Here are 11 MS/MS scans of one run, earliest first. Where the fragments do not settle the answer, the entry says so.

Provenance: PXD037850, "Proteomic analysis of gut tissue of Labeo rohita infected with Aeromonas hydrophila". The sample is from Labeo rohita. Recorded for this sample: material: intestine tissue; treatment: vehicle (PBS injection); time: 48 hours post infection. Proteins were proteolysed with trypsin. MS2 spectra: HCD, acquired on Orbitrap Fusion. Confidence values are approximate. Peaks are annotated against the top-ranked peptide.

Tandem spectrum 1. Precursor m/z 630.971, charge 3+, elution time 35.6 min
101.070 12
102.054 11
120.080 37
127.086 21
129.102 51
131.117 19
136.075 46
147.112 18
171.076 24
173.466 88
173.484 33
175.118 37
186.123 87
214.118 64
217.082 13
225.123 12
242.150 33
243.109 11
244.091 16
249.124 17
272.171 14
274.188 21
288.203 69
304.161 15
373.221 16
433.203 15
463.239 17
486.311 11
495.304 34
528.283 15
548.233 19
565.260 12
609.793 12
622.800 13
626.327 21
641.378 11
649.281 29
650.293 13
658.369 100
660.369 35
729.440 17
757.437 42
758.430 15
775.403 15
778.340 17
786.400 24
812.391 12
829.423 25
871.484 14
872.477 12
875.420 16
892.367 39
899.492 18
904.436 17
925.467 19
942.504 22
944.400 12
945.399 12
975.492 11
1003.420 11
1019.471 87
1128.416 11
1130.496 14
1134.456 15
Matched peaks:
175.118  y1
304.161  y2
433.203  y3
548.233  y4
649.281  y5
892.367  y7
1134.456  y9
495.304  b4
658.369  b5
757.437  b6
871.484  b7
729.440  a6
101.070  immonium Q
102.054  immonium E
136.075  immonium Y
Match: (cam)-RPLAYVNQNETDEER - more likely than not, 65%

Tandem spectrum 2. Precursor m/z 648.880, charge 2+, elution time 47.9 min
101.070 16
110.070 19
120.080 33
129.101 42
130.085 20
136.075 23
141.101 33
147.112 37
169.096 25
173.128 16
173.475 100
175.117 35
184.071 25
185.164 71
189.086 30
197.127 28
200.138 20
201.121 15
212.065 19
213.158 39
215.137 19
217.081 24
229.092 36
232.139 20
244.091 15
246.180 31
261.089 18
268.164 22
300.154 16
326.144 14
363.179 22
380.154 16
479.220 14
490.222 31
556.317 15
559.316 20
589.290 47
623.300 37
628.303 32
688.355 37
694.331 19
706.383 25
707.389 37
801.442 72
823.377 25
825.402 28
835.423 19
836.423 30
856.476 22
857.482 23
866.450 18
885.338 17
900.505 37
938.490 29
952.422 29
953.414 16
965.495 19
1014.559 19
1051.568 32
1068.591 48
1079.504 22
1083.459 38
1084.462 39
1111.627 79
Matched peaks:
147.112  y1
246.180  y2
1111.627  y11
556.317  y11²⁺
825.402  b8
938.490  b9
1051.568  b10
129.101  y1-H2O
130.085  y1-NH3
Match: K(cam)PGPSVSDLIVK - less likely, 30% / (cam)-KPGPSVSDLIVK - less likely, 5%
The site of the modification is ambiguous.

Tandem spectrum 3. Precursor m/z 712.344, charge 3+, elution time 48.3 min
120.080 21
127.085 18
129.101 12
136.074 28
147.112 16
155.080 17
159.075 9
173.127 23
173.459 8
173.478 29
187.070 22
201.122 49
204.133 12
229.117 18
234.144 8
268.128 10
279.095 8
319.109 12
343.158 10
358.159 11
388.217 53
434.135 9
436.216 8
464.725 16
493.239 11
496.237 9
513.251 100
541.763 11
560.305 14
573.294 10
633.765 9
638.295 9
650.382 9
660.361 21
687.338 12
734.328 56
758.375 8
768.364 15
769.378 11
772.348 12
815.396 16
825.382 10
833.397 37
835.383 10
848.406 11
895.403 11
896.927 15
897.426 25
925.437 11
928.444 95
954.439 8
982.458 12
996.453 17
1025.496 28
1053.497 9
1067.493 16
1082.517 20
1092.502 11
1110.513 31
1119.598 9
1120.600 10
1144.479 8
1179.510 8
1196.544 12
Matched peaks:
147.112  y1
388.217  y4
573.294  y6
687.338  y7
758.375  y8
815.396  y9
928.444  y10
464.725  y10²⁺
1025.496  y11
513.251  y11²⁺
1082.517  y12
541.763  y12²⁺
848.406  y19²⁺
896.927  y20²⁺
925.437  y21²⁺
187.070  b2
343.158  b4
835.383  b10
982.458  b11
1053.497  b12
1110.513  b13
129.101  y1-H2O
201.122  y2-NH3
268.128  b3-H2O
1092.502  b13-H2O
159.075  a2
127.085  internal GP-CO
155.080  internal GP
229.117  internal EV
436.216  internal PP(ox)GPA
493.239  internal PP(ox)GPAG
120.080  immonium F
897.426  y20²⁺ M+1
Match: GEVGPP(ox)GPAGFAGPP(ox)GANGQP(ox)GAK - more likely than not, 65%

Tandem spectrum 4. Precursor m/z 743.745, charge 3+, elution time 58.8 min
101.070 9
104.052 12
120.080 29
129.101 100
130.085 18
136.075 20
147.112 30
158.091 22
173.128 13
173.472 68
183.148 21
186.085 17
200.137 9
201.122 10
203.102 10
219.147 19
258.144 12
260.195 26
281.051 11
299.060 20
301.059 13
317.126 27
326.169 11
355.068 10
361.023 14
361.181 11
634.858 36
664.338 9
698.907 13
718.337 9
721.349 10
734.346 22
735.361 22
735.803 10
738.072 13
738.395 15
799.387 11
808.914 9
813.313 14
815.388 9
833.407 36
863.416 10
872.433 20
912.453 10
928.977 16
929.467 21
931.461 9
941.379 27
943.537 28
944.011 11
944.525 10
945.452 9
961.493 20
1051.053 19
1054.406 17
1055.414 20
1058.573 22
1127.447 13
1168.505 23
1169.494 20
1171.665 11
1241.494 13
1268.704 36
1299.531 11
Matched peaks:
147.112  y1
260.195  y2
1268.704  y12
634.858  y12²⁺
698.907  y13²⁺
943.537  y17²⁺
1051.053  y19²⁺
734.346  b6
833.407  b7
961.493  b8
1058.573  b9
1171.665  b10
872.433  b16²⁺
928.977  b17²⁺
129.101  y1-H2O
130.085  y1-NH3
815.388  b7-H2O
799.387  b15-H2O²⁺
863.416  b16-H2O²⁺
738.072  p-NH3³⁺
326.169  internal PLN(deam)
101.070  immonium Q
120.080  immonium F
Match: KSQNFEVKPLN(deam)GNSAQLILK - highly likely, 85% / KSQNFEVKPLNGN(deam)SAQLILK - less likely, 10%
The site of the modification is ambiguous.

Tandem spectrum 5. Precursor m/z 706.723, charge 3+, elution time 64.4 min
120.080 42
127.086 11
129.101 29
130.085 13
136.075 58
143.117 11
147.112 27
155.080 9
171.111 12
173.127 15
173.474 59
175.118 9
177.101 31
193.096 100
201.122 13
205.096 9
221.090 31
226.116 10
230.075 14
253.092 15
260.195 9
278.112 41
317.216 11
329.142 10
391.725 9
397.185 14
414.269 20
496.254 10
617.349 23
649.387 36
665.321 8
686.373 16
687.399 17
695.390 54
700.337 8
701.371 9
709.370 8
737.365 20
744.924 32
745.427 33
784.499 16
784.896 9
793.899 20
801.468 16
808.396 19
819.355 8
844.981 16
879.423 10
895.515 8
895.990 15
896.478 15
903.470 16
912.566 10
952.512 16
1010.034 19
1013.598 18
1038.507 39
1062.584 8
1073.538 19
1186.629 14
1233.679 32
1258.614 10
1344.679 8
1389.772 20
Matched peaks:
147.112  y1
260.195  y2
317.216  y3
414.269  y4
784.499  y7
912.566  y8
1013.598  y9
1233.679  y11
617.349  y11²⁺
1389.772  y13
695.390  y13²⁺
744.924  y14²⁺
801.468  y15²⁺
844.981  y16²⁺
895.515  y17²⁺
1010.034  y19²⁺
329.142  b3
129.101  y1-H2O
130.085  y1-NH3
136.075  immonium Y
745.427  y14²⁺ M+1
Match: VN(deam)NTSLVGVGYTQTLRPGIK - highly likely, 85% / VNN(deam)TSLVGVGYTQTLRPGIK - less likely, 10%
The site of the modification is ambiguous.

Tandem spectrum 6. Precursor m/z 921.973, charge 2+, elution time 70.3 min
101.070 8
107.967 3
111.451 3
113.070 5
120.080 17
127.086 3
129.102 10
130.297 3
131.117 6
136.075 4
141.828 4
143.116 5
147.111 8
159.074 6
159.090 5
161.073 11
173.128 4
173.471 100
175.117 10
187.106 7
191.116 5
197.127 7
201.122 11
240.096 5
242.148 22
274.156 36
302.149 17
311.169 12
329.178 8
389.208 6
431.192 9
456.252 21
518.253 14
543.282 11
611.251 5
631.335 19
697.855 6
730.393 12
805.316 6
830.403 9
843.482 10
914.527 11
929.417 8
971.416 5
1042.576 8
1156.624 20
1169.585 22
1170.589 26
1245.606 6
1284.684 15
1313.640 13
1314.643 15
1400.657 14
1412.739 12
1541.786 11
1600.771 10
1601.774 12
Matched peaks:
175.117  y1
389.208  y3
518.253  y4
631.335  y5
730.393  y6
843.482  y7
914.527  y8
1042.576  y9
1156.624  y10
1284.684  y11
1412.739  y12
1541.786  y13
302.149  b2
431.192  b3
929.417  b7
697.855  y12-H2O²⁺
161.073  a1
274.156  a2
101.070  immonium Q
Match: (cam)-MLEQQNQALVIEVDR - more likely than not, 65%

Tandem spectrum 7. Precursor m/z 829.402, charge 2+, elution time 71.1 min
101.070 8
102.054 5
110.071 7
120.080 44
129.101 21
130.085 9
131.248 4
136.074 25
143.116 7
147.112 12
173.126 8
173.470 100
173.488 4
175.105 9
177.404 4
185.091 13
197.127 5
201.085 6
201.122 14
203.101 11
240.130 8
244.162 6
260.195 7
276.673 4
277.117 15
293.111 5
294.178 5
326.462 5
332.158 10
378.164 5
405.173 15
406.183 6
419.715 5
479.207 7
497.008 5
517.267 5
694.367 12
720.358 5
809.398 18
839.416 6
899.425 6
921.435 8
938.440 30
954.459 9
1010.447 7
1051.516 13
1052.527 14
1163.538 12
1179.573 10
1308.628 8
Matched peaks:
147.112  y1
260.195  y2
694.367  y6
809.398  y7
938.440  y8
1051.516  y9
1179.573  y10
1308.628  y11
203.101  b2
479.207  b4
720.358  b6
129.101  y1-H2O
130.085  y1-NH3
921.435  y8-NH3
517.267  y9-H2O²⁺
185.091  b2-H2O
332.158  b3-H2O
175.105  a2
378.164  internal TFE
405.173  internal FEQ
101.070  immonium Q
102.054  immonium E
120.080  immonium F
1052.527  y9 M+1
Match: TTFEQIEN(deam)SEFAIK - almost certain, 98%

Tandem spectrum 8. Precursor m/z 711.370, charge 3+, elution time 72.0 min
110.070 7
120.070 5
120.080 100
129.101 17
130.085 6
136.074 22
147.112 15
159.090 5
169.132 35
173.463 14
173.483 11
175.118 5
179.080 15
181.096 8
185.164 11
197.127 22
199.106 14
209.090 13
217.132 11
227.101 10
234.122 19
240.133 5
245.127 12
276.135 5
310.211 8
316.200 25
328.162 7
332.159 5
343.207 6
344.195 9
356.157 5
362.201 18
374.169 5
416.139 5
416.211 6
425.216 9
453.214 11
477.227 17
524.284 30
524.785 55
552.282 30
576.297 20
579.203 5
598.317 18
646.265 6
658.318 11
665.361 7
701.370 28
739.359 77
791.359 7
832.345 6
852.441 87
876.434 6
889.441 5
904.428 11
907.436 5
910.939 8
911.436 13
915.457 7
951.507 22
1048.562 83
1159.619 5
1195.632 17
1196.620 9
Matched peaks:
701.370  y6
907.436  y16-NH3²⁺
120.080  immonium F
Match: STLDQTSFRIPGQIPEEIT - less likely, 25% / KETGNEAVIFMHLDLASQK picked at isotope +1 - less likely, 10%
More than one sequence is compatible with the scan.

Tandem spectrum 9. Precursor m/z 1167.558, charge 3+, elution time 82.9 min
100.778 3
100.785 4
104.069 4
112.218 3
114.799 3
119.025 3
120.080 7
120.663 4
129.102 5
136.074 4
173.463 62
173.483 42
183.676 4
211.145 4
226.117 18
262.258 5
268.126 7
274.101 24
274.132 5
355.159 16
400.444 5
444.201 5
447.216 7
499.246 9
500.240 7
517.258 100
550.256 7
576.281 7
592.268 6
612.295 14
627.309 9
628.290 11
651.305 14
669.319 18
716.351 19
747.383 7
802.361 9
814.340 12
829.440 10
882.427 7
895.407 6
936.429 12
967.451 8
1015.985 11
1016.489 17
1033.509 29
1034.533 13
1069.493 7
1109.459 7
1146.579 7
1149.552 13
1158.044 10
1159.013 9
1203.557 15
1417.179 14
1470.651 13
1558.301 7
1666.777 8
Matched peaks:
517.258  y4
716.351  y6
829.440  y7
1666.777  y16
882.427  y17²⁺
967.451  y19²⁺
1015.985  y20²⁺
1149.552  y23²⁺
274.101  b3
444.201  b5
612.295  b7
669.319  b8
936.429  b11
1033.509  b12
1203.557  b14
1470.651  b17
129.102  y1-H2O
499.246  y4-H2O
500.240  y4-NH3
627.309  y5-H2O
628.290  y5-NH3
1016.489  y9-NH3
651.305  b8-H2O
226.117  internal GPA
268.126  internal GPP(ox)
355.159  internal P(ox)GPS
120.080  immonium F
Match: SGEIGPAGPP(ox)GPP(ox)GP(ox)PGPP(ox)GPSGGGFDIGFIAQP(ox)QEK - less likely, 20% / SGEIGPAGP(ox)PGPP(ox)GPP(ox)GPP(ox)GPSGGGFDIGFIAQP(ox)QEK - less likely, 20%
The site of the modification is ambiguous.

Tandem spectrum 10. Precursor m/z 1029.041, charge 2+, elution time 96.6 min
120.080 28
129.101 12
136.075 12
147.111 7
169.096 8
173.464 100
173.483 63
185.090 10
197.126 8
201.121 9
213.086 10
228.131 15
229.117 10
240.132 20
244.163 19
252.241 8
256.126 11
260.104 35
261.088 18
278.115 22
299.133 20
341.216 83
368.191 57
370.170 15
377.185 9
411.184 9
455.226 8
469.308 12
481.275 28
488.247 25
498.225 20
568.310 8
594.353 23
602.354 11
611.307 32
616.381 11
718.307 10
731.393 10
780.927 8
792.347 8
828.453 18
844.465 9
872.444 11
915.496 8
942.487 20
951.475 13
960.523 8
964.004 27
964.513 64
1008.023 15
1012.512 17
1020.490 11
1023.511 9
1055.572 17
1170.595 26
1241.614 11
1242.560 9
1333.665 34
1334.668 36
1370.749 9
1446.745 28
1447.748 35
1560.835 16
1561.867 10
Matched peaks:
147.111  y1
244.163  y2
341.216  y3
469.308  y4
616.381  y5
731.393  y6
828.453  y7
942.487  y8
1055.572  y9
1170.595  y10
1333.665  y11
1446.745  y12
844.465  y14²⁺
915.496  y16²⁺
964.004  y17²⁺
299.133  b3
370.170  b4
498.225  b5
611.307  b6
129.101  y1-H2O
240.132  internal PAA
368.191  internal PAAQ
481.275  internal PAAQL
488.247  internal PDFK
594.353  internal PAAQLL
120.080  immonium F
136.075  immonium Y
1334.668  y11 M+1
1447.748  y12 M+1
Match: (carb)-SPAAQLLYDLNPDFKPPK - highly likely, 90%

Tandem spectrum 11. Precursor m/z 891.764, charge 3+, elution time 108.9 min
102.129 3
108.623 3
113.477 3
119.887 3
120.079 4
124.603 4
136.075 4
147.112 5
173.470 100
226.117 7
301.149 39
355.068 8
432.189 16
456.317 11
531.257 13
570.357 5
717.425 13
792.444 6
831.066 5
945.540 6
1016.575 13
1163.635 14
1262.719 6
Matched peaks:
147.112  y1
456.317  y4
570.357  y5
717.425  y6
945.540  y8
1016.575  y9
1163.635  y10
1262.719  y11
301.149  b3
432.189  b4
531.257  b5
226.117  b2-H2O
120.079  immonium F
136.075  immonium Y
Match: (carb)-TVGMVAGDEESYEVFADLFNPVIK - about even, 40%